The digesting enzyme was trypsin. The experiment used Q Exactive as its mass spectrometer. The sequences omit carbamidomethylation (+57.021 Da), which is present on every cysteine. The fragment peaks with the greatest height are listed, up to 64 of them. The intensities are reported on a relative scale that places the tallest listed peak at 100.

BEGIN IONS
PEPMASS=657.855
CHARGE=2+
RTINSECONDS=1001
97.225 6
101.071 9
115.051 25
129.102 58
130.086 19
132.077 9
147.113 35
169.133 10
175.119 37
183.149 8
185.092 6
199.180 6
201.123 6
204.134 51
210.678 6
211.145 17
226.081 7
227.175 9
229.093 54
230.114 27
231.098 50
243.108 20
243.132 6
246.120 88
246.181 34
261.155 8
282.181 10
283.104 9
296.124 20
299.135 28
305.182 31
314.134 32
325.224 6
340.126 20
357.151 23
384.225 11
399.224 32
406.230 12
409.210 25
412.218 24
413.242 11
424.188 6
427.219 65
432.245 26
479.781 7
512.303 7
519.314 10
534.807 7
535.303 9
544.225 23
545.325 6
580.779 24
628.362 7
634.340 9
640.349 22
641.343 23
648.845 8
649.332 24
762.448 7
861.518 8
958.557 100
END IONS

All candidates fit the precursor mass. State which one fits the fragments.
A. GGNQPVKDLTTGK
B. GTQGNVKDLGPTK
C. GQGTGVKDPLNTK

Option A, GGNQPVKDLTTGK. Matched b and y fragment ions: 11 for A, 1 for B and 2 for C.

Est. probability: 0.99
Peak assignments:
m/z 147.113: y1
m/z 204.134: y2
m/z 305.182: y3
m/z 406.230: y4
m/z 519.314: y5
m/z 634.340: y6
m/z 958.557: y9
m/z 479.781: y9²⁺
m/z 115.051: b2
m/z 229.093: b3
m/z 357.151: b4
m/z 129.102: y1-H2O
m/z 130.086: y1-NH3
m/z 534.807: y10-H2O²⁺
m/z 535.303: y10-NH3²⁺
m/z 340.126: b4-NH3
m/z 648.845: precursor-H2O²⁺
m/z 325.224: int. PVK
m/z 101.071: immonium Q